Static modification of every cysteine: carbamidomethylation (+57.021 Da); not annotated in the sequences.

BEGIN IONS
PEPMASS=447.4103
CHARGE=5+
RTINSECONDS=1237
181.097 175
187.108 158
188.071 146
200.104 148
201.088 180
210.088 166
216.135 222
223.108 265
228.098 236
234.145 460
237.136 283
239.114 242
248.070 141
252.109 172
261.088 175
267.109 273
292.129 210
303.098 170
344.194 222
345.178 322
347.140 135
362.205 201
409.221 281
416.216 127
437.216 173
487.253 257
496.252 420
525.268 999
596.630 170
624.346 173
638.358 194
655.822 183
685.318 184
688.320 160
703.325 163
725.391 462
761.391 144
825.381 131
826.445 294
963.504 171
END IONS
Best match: (+26)-NSYSCSVVHEGLHNHHTTK (confidence 25%)
Precursor neutral mass: 2232.015 Da
Peak assignments: y11^2 at 655.822, b2 +(+26)-NS at 228.098, b2-H2O at 210.088, a2 at 200.104

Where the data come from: Protein cleavage by trypsin. MS instrument: Q Exactive | fragmentation: HCD.